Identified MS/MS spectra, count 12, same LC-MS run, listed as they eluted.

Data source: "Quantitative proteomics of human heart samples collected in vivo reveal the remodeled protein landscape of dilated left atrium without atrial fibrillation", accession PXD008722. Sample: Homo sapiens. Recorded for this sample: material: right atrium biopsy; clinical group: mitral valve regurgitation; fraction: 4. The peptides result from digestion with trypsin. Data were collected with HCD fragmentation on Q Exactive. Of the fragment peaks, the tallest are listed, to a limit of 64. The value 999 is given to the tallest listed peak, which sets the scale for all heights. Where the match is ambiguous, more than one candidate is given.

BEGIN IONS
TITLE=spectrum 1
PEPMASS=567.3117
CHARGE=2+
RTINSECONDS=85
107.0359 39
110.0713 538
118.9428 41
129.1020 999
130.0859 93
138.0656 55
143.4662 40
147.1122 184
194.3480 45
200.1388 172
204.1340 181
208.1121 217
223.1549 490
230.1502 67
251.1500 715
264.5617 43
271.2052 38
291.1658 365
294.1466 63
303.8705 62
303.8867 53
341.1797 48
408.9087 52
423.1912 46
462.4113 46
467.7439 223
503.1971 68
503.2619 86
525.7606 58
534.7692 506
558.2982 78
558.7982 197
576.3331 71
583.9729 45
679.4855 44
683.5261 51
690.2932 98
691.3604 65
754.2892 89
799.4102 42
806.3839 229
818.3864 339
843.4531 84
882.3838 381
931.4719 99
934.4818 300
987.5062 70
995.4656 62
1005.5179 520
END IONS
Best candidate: KAKDDATLSGK (99%)
Modified residues: none
Bonds covered: 8 of 10
Fragment matches: 147.1122 y1, 204.1340 y2, 291.1658 y3, 576.3331 y6, 691.3604 y7, 806.3839 y8, 934.4818 y9, 467.7439 y9^2, 1005.5179 y10, 503.2619 y10^2, 200.1388 b2, 843.4531 b8, 987.5062 b10, 129.1020 y1-H2O, 130.0859 y1-NH3, 558.7982 precursor-NH3^2
Probable co-eluting peptide: HLKSEDEM(ox)K [z=2] - 251.1500 b2, 294.1466 y2, 423.1912 y3, 754.2892 y6, 882.3838 y7, 995.4656 y8

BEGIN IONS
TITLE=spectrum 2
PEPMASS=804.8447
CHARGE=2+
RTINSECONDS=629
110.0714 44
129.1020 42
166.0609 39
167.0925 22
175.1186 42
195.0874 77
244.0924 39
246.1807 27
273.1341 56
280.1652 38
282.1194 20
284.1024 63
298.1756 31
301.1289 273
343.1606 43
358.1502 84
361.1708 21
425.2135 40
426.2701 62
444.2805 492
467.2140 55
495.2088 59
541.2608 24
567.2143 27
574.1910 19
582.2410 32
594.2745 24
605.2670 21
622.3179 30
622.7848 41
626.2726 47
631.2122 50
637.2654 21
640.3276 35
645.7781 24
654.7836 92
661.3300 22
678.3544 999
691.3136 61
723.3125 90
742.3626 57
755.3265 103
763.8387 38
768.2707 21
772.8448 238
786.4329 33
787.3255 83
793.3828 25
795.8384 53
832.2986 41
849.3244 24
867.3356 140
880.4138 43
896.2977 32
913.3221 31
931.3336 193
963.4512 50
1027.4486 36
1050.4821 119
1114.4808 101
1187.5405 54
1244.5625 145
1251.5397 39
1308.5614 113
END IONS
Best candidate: YHGHSM(ox)SDPGVSYR (99%)
Modified residues: oxidation on M6
Bonds covered: 10 of 13
Fragment matches: 175.1186 y1, 425.2135 y3, 678.3544 y6, 793.3828 y7, 880.4138 y8, 1027.4486 y9, 1114.4808 y10, 1251.5397 y11, 626.2726 y11^2, 1308.5614 y12, 654.7836 y12^2, 723.3125 y13^2, 301.1289 b2, 358.1502 b3, 495.2088 b4, 582.2410 b5, 931.3336 b8, 661.3300 y6-NH3, 963.4512 y9-CH4SO, 1050.4821 y10-CH4SO, 1187.5405 y11-CH4SO, 594.2745 y11-CH4SO^2, 1244.5625 y12-CH4SO, 622.7848 y12-CH4SO^2, 645.7781 y12-H2O^2, 691.3136 y13-CH4SO^2, 867.3356 b8-CH4SO, 913.3221 b8-H2O, 273.1341 a2, 467.2140 a4, 772.8448 precursor-CH4SO^2, 795.8384 precursor-H2O^2, 167.0925 int HG-CO, 195.0874 int HG, 282.1194 int GHS, 110.0714 H immonium

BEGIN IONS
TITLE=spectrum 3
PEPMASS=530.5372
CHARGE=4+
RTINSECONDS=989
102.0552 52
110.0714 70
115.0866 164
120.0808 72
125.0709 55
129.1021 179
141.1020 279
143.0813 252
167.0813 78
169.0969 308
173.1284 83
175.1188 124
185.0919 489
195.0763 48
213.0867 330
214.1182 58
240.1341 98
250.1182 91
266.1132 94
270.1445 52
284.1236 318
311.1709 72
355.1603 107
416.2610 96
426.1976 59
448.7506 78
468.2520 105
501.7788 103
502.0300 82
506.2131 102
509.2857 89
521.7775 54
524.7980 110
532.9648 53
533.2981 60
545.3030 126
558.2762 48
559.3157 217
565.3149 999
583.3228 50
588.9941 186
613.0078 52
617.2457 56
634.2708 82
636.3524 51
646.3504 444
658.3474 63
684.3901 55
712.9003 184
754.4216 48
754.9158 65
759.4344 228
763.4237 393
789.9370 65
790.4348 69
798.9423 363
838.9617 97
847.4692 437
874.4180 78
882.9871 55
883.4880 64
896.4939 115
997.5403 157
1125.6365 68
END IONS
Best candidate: DPAAAPATGNKKTHLTELQR (99%)
Modified residues: none
Bonds covered: 17 of 19
Fragment matches: 175.1188 y1, 416.2610 y3, 545.3030 y4, 646.3504 y5, 759.4344 y6, 896.4939 y7, 448.7506 y7^2, 997.5403 y8, 1125.6365 y9, 684.3901 y11^2, 712.9003 y12^2, 763.4237 y13^2, 509.2857 y13^3, 798.9423 y14^2, 532.9648 y14^3, 847.4692 y15^2, 565.3149 y15^3, 882.9871 y16^2, 588.9941 y16^3, 636.3524 y18^3, 501.7788 y19^4, 213.0867 b2, 284.1236 b3, 355.1603 b4, 426.1976 b5, 754.4216 y13-H2O^2, 754.9158 y13-NH3^2, 789.9370 y14-H2O^2, 790.4348 y14-NH3^2, 838.9617 y15-NH3^2, 195.0763 b2-H2O, 266.1132 b3-H2O, 185.0919 a2, 115.0866 int AA-CO, 141.1020 int PA-CO, 143.0813 int AA, 169.0969 int PA, 214.1182 int AAA, 240.1341 int PAA, 270.1445 int PAT, 311.1709 int PAAA, 102.0552 E immonium, 110.0714 H immonium, 502.0300 y19^4 M+1, 533.2981 y14^3 M+1, 883.4880 y16^2 M+1

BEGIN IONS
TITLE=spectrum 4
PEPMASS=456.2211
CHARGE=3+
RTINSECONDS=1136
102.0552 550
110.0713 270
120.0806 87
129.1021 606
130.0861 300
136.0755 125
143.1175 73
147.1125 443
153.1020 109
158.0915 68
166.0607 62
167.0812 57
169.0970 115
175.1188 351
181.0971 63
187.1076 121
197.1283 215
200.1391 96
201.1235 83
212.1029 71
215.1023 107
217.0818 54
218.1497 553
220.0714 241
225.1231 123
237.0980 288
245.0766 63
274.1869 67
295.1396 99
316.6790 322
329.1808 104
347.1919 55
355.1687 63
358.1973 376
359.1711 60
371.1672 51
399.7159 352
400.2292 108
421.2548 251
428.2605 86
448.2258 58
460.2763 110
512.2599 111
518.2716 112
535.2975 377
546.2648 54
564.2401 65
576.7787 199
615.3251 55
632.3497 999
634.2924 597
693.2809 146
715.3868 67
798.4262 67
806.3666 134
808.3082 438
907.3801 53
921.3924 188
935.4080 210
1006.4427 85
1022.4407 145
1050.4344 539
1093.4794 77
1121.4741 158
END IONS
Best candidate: VDEERYDIEAK (99%)
Modified residues: none
Bonds covered: 7 of 10
Fragment matches: 147.1125 y1, 218.1497 y2, 347.1919 y3, 460.2763 y4, 512.2599 y8^2, 576.7787 y9^2, 634.2924 y10^2, 215.1023 b2, 907.3801 b7, 129.1021 y1-H2O, 130.0861 y1-NH3, 200.1391 y2-H2O, 201.1235 y2-NH3, 329.1808 y3-H2O, 187.1076 a2, 564.2401 int ERYD, 102.0552 E immonium, 136.0755 Y immonium

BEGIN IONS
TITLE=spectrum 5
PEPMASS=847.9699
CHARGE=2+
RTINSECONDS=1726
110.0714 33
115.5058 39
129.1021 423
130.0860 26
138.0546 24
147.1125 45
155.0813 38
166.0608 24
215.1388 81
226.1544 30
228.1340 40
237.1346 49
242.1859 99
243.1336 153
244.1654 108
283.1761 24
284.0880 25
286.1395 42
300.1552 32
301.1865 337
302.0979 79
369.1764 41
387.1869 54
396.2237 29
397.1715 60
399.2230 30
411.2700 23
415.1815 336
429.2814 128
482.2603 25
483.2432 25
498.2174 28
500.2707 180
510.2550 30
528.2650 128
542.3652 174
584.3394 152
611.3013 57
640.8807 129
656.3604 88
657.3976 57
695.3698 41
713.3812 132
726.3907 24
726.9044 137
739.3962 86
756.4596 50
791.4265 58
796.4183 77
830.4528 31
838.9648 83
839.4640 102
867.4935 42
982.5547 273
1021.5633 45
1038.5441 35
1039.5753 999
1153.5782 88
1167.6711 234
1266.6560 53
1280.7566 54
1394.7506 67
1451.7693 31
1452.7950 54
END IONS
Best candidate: LEGDLKGPEVDIKGPK (99%)
Modified residues: none
Bonds covered: 14 of 15
Fragment matches: 147.1125 y1, 244.1654 y2, 301.1865 y3, 429.2814 y4, 542.3652 y5, 657.3976 y6, 756.4596 y7, 982.5547 y9, 1039.5753 y10, 1167.6711 y11, 584.3394 y11^2, 1280.7566 y12, 640.8807 y12^2, 1452.7950 y14, 726.9044 y14^2, 791.4265 y15^2, 243.1336 b2, 300.1552 b3, 415.1815 b4, 528.2650 b5, 656.3604 b6, 713.3812 b7, 1038.5441 b10, 1153.5782 b11, 1266.6560 b12, 1394.7506 b13, 1451.7693 b14, 726.3907 b14^2, 129.1021 y1-H2O, 130.0860 y1-NH3, 226.1544 y2-H2O, 283.1761 y3-H2O, 411.2700 y4-H2O, 867.4935 y8-H2O, 1021.5633 y10-H2O, 397.1715 b4-H2O, 510.2550 b5-H2O, 695.3698 b7-H2O, 215.1388 a2, 387.1869 a4, 500.2707 a5, 838.9648 precursor-H2O^2, 155.0813 int GP, 242.1859 int LK, 284.0880 int EGD-H2O, 286.1395 int GDL, 302.0979 int EGD, 839.4640 precursor-H2O^2 M+1

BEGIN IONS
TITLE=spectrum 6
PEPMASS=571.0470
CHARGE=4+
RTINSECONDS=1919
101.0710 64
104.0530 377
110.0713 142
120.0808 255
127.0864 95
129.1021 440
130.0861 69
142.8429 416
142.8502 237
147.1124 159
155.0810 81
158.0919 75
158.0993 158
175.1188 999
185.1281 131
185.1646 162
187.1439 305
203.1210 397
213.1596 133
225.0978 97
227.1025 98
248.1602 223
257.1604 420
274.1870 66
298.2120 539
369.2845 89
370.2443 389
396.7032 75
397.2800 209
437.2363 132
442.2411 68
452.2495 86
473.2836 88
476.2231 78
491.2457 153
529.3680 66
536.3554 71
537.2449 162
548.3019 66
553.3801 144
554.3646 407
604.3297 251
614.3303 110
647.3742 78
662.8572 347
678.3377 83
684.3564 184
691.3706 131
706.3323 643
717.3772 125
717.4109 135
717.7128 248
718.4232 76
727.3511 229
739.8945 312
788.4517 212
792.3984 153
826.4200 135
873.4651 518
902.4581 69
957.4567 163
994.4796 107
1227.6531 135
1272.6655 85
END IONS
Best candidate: MVDRFGPPGPPEKPEVSNVTK (99%)
Modified residues: none
Bonds covered: 12 of 20
Fragment matches: 147.1124 y1, 248.1602 y2, 548.3019 y5, 647.3742 y6, 873.4651 y8, 437.2363 y8^2, 1227.6531 y11, 614.3303 y11^2, 662.8572 y12^2, 442.2411 y12^3, 691.3706 y13^2, 739.8945 y14^2, 684.3564 y19^3, 717.3772 y20^3, 706.3323 b6, 957.4567 b9, 129.1021 y1-H2O, 130.0861 y1-NH3, 203.1210 a2, 678.3377 a6, 452.2495 int PPEK, 476.2231 int DRFG, 104.0530 M immonium, 120.0808 F immonium, 717.7128 y20^3 M+1

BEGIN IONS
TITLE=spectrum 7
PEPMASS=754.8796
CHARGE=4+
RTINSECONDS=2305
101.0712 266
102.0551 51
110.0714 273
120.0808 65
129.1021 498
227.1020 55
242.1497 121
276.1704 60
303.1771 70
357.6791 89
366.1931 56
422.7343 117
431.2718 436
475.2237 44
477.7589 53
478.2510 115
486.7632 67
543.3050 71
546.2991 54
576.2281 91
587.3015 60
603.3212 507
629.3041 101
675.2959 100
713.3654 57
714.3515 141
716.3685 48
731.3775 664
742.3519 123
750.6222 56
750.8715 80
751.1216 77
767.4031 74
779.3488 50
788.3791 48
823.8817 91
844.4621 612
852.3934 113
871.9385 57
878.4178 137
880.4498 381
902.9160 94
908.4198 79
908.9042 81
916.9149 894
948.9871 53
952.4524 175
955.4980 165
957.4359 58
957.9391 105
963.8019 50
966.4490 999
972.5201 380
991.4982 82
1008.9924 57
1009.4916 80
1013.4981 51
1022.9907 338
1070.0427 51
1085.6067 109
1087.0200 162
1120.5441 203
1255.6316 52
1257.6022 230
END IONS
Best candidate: KFAC(cam)NGTVIEHPEYGEVIQLQGDQRK (99%)
Modified residues: carbamidomethylation on C4
Bonds covered: 18 of 25
Fragment matches: 431.2718 y3, 546.2991 y4, 603.3212 y5, 731.3775 y6, 366.1931 y6^2, 844.4621 y7, 422.7343 y7^2, 972.5201 y8, 486.7632 y8^2, 1085.6067 y9, 543.3050 y9^2, 767.4031 y13^2, 880.4498 y15^2, 587.3015 y15^3, 948.9871 y16^2, 1013.4981 y17^2, 1070.0427 y18^2, 1255.6316 y22^2, 276.1704 b2, 779.3488 b7, 878.4178 b8, 991.4982 b9, 1120.5441 b10, 1257.6022 b11, 629.3041 b11^2, 742.3519 b13^2, 823.8817 b14^2, 852.3934 b15^2, 916.9149 b16^2, 966.4490 b17^2, 1022.9907 b18^2, 1087.0200 b19^2, 129.1021 y1-H2O, 713.3654 y6-H2O, 714.3515 y6-NH3, 357.6791 y6-NH3^2, 955.4980 y8-NH3, 477.7589 y8-H2O^2, 478.2510 y8-NH3^2, 871.9385 y15-NH3^2, 957.4359 b17-H2O^2, 957.9391 b17-NH3^2, 750.6222 precursor-NH3^4, 227.1020 int PE, 242.1497 int IQ, 576.2281 int PEYGE, 675.2959 int PEYGEV, 101.0712 Q immonium, 102.0551 E immonium, 110.0714 H immonium, 120.0808 F immonium, 750.8715 precursor-NH3^4 M+1, 751.1216 precursor-NH3^4 M+2

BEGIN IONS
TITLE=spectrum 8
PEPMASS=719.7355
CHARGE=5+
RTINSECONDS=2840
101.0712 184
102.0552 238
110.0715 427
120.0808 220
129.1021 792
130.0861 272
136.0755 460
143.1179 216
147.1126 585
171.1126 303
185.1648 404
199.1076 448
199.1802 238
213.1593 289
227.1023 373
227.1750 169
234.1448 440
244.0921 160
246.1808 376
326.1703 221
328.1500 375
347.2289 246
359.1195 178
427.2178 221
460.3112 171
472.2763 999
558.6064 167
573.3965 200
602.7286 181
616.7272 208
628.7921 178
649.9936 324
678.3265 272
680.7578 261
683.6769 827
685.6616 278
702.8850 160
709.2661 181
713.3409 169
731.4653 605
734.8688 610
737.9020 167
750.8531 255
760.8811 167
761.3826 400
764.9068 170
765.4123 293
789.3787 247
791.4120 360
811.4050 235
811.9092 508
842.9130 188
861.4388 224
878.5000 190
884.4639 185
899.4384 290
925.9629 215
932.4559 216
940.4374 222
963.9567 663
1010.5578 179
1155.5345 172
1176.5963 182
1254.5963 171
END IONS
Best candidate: KEC(cam)EHC(cam)DC(cam)LQGFQLTHSLGGGTGSGM(ox)GTLLISK (90%)
Modified residues: carbamidomethylation on C3, carbamidomethylation on C6, carbamidomethylation on C8 and oxidation on M26
Bonds covered: 10 of 32
Fragment matches: 147.1126 y1, 234.1448 y2, 347.2289 y3, 460.3112 y4, 573.3965 y5, 731.4653 y7, 878.5000 y8, 616.7272 b9^2, 680.7578 b10^2, 709.2661 b11^2, 129.1021 y1-H2O, 130.0861 y1-NH3, 101.0712 Q immonium, 102.0552 E immonium, 110.0715 H immonium, 120.0808 F immonium

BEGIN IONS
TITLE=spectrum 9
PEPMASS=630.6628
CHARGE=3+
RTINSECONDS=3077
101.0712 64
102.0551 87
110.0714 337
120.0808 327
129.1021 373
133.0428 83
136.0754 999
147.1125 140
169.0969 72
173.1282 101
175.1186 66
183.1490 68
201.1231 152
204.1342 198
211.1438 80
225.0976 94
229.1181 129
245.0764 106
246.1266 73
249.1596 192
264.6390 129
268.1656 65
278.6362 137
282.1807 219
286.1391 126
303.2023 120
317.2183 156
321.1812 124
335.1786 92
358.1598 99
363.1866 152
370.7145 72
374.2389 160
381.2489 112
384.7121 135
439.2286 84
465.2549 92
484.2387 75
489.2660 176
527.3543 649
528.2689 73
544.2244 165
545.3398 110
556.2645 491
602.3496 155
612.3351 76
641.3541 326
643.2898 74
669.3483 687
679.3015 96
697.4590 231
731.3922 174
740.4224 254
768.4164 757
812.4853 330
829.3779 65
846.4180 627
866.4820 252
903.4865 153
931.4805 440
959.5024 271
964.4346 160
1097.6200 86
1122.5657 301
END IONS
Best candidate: ARAPC(cam)IVYIDEIDAVGK (99%)
Modified residues: carbamidomethylation on C5
Bonds covered: 12 of 16
Fragment matches: 147.1125 y1, 204.1342 y2, 303.2023 y3, 374.2389 y4, 489.2660 y5, 602.3496 y6, 731.3922 y7, 846.4180 y8, 959.5024 y9, 1122.5657 y10, 556.2645 b5, 278.6362 b5^2, 669.3483 b6, 335.1786 b6^2, 768.4164 b7, 384.7121 b7^2, 931.4805 b8, 129.1021 y1-H2O, 528.2689 a5, 641.3541 a6, 740.4224 a7, 903.4865 a8, 169.0969 int AP, 201.1231 int ID-CO, 229.1181 int ID, 245.0764 int DE, 286.1391 int DAV, 358.1598 int IDE, 102.0551 E immonium, 133.0428 C(cam) immonium, 136.0754 Y immonium

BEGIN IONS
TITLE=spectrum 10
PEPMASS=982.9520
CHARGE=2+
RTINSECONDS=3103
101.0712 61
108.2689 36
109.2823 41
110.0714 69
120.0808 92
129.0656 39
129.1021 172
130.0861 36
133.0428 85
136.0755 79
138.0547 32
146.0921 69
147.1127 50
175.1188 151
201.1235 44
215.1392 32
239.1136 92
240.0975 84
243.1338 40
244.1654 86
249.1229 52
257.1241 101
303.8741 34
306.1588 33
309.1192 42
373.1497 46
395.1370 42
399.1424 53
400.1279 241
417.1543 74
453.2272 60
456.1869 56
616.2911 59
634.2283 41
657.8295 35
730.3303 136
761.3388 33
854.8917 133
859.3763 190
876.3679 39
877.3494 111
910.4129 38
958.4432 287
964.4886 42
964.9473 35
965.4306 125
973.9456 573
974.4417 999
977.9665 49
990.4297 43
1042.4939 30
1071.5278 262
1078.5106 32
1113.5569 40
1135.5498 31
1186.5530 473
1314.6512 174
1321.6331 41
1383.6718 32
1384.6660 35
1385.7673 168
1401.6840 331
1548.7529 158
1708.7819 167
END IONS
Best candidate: QQC(cam)FSKDIVENYFMR (99%)
Modified residues: carbamidomethylation on C3
Bonds covered: 13 of 14
Fragment matches: 175.1188 y1, 306.1588 y2, 453.2272 y3, 616.2911 y4, 730.3303 y5, 859.3763 y6, 958.4432 y7, 1071.5278 y8, 1186.5530 y9, 1314.6512 y10, 657.8295 y10^2, 1401.6840 y11, 1548.7529 y12, 1708.7819 y13, 854.8917 y13^2, 257.1241 b2, 417.1543 b3, 1383.6718 y11-H2O, 1384.6660 y11-NH3, 910.4129 y14-NH3^2, 239.1136 b2-H2O, 240.0975 b2-NH3, 399.1424 b3-H2O, 400.1279 b3-NH3, 634.2283 b5-NH3, 761.3388 b6-H2O, 876.3679 b7-H2O, 877.3494 b7-NH3, 990.4297 b8-NH3, 101.0712 a1, 973.9456 precursor-H2O^2, 974.4417 precursor-NH3^2, 395.1370 int C(cam)FS, 120.0808 F immonium, 133.0428 C(cam) immonium, 136.0755 Y immonium

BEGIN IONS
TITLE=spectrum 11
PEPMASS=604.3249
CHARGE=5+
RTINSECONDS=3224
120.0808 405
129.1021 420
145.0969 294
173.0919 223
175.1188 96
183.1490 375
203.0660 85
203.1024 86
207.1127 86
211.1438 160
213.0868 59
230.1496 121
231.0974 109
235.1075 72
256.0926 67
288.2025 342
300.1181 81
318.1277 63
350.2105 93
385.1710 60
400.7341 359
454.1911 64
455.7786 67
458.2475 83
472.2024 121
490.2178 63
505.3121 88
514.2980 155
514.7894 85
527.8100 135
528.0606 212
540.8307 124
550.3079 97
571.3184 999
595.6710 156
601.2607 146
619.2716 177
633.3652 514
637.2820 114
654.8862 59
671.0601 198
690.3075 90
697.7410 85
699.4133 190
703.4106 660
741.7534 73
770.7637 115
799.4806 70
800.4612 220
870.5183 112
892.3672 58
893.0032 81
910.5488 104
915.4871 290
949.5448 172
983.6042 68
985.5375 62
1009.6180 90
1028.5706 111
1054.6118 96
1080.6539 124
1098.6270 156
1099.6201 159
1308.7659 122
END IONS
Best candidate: TATESFASDPILYRPVAVALDTKGPEIR (99%)
Modified residues: none
Bonds covered: 18 of 27
Fragment matches: 175.1188 y1, 288.2025 y2, 514.2980 y4, 571.3184 y5, 699.4133 y6, 350.2105 y6^2, 800.4612 y7, 400.7341 y7^2, 915.4871 y8, 458.2475 y8^2, 1028.5706 y9, 514.7894 y9^2, 550.3079 y10^2, 893.0032 y16^2, 595.6710 y16^3, 949.5448 y17^2, 633.3652 y17^3, 671.0601 y18^3, 1054.6118 y19^2, 703.4106 y19^3, 741.7534 y20^3, 770.7637 y21^3, 173.0919 b2, 490.2178 b5, 637.2820 b6, 385.1710 b4-H2O, 472.2024 b5-H2O, 619.2716 b6-H2O, 690.3075 b7-H2O, 892.3672 b9-H2O, 145.0969 a2, 183.1490 int PI-CO, 203.0660 int SD, 203.1024 int TE-CO, 207.1127 int SF-CO, 211.1438 int PI, 213.0868 int DP, 230.1496 int TK, 231.0974 int TE, 235.1075 int SF, 300.1181 int SDP, 318.1277 int TES, 120.0808 F immonium

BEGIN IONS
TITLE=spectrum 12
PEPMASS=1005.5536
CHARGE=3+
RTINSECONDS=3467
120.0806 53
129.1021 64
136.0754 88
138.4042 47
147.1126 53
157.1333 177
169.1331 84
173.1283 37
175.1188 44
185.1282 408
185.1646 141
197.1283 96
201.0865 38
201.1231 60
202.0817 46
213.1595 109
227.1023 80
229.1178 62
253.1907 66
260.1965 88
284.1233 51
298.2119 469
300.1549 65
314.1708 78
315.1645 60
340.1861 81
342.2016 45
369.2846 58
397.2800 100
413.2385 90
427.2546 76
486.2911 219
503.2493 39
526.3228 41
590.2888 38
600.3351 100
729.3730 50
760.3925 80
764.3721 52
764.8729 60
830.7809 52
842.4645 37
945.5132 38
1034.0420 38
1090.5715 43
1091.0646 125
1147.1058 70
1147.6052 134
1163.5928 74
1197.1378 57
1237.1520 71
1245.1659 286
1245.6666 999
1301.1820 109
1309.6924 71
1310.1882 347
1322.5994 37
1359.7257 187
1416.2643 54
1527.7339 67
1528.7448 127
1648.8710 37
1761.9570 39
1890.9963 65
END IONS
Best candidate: ALLVEPVINSYLLAERDLYLENPEIK (90%)
Modified residues: none
Bonds covered: 12 of 25
Fragment matches: 147.1126 y1, 260.1965 y2, 486.2911 y4, 600.3351 y5, 729.3730 y6, 842.4645 y7, 1090.5715 y18^2, 1147.1058 y19^2, 1245.1659 y21^2, 1309.6924 y22^2, 185.1282 b2, 298.2119 b3, 397.2800 b4, 526.3228 b5, 129.1021 y1-H2O, 1301.1820 y22-NH3^2, 157.1333 a2, 369.2846 a4, 314.1708 int LAE, 340.1861 int PEI, 342.2016 int LVE, 427.2546 int LLAE, 136.0754 Y immonium, 1147.6052 y19^2 M+1
Probable co-eluting peptide: SNLVGMGVIPLEYLPGENADALGLTGQER [z=3] - 175.1188 y1, 202.0817 b2, 315.1645 b3, 590.2888 y5, 760.3925 y7, 1527.7339 y15